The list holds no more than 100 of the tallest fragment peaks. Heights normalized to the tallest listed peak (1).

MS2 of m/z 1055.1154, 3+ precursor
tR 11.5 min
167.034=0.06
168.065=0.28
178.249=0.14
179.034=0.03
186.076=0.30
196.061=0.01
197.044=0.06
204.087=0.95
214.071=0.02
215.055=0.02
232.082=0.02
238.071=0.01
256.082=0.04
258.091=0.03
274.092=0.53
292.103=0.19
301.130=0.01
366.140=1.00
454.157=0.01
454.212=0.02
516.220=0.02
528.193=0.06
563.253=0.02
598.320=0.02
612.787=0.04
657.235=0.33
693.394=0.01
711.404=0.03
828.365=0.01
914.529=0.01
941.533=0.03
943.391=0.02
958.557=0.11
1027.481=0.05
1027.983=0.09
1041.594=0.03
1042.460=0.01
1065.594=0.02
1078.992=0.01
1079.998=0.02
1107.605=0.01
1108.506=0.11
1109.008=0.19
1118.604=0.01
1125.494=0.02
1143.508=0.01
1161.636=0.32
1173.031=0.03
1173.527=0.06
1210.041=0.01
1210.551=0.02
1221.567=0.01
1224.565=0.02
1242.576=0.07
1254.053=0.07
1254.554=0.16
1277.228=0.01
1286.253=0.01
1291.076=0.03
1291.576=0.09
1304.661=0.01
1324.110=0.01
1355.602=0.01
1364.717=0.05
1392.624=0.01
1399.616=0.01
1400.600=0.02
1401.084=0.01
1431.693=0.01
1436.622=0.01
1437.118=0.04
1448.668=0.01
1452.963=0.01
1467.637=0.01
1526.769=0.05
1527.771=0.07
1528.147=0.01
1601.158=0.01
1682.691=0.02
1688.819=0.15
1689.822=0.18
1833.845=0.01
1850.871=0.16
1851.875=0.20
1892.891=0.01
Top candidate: TPLTAN(+2204.77)ITK
Chance of being right: 90%
PTMs: an N-glycan of composition HexNAc4Hex5NeuAc2 on N6
Elemental formula: C126H211N17O75
Theoretical neutral mass: 3162.3219 Da
Precursor mass error: +0.8 ppm
Cleavages seen: 2 of 8
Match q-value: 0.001
Precursor neutral mass: 3162.324 Da
Stretches of unproven order: T1-N6, T8-K9
Fragment annotation: oxonium HexNAc-2H2O at 168.065; oxonium HexNAc-H2O at 186.076; oxonium HexNAc at 204.087; oxonium NeuAc-H2O at 274.092; oxonium NeuAc at 292.103; oxonium HexHexNAc at 366.140; oxonium Hex2HexNAc at 528.193; b6 at 598.320; oxonium HexHexNAcNeuAc at 657.235; b7-H2O at 693.394; b7 at 711.404; Y0 at 958.557; Y1 at 1161.636; Y2 at 1364.717; Y3 at 1526.769; Y3 iso1 at 1527.771; Y4 at 1688.819; Y4 iso1 at 1689.822; Y5 at 1850.871; Y5 iso1 at 1851.875

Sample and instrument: Material from Homo sapiens was analysed. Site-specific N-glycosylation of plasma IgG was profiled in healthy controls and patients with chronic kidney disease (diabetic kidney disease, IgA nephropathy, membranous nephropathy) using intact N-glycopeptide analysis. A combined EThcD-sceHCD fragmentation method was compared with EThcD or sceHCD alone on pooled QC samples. Peptides were produced with trypsin as the protease. Instrument used: Orbitrap Fusion Lumos. Fragmentation used: HCD.